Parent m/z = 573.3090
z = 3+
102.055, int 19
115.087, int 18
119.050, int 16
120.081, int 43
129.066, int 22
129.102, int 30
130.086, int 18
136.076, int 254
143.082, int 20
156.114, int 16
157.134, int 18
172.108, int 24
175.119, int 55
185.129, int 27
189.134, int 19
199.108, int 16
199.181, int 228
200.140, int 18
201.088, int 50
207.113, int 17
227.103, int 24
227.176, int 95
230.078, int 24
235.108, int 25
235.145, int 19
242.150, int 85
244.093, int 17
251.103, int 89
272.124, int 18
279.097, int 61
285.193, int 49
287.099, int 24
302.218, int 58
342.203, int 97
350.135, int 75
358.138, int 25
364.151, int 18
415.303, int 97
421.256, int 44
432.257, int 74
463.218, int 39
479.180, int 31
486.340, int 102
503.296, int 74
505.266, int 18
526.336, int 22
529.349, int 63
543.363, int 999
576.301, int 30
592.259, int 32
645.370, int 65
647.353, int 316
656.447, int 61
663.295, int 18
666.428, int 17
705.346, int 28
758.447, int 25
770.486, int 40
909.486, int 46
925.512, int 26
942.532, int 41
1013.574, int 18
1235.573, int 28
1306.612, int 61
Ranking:
  LLDYAEAGDNIGALLR(me) | good, 90%
Mods: methylation on R16
Calculated monoisotopic mass: 1716.9046 Da
Mass error: +0.3 ppm
Bond coverage: 13 of 15
Protein match: Elongation factor Tu (tuf, P33166)
Residues: 267-282
Species: Bacillus subtilis
Measured neutral mass: 1716.905 Da
Residues the ladder does not order: G8-D9
Interpreted peaks:
  543.36 y(5)
  136.08 imm(Y)
  199.18 a(2)
  486.34 y(4)
  415.30 y(3)
  342.20 b(3)
  227.18 b(2)
  251.10 internal-DY-CO
  242.15 internal-IGA
  350.14 internal-DYA
  656.45 y(6)
  279.10 internal-DY
  302.22 y(2)
  201.09 internal-AE
  285.19 y(2)-NH3
  942.53 y(9)
  770.49 y(7)
  463.22 internal-LDYA
  479.18 internal-DYAE
  576.30 b(5)
  705.35 b(6)
  185.13 internal-AL
  925.51 y(9)-NH3
  358.14 internal-AGDN
  235.11 internal-YA
  172.11 y(1)-NH3
  230.08 internal-DN
  287.10 internal-GDN
  129.07 internal-AG
  526.34 y(5)-NH3
  102.06 imm(E)
  189.13 y(1)
  272.12 internal-AEA
  505.27 b(4)
  1013.57 y(10)
  157.13 internal-AL-CO
  364.15 internal-YAE
  244.09 internal-AGD
  207.11 internal-YA-CO

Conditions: The analysed material came from Bacillus subtilis subsp. subtilis str. 168. The sample: strain: 168. Protease for the digest: trypsin. The measurements were made on Q Exactive.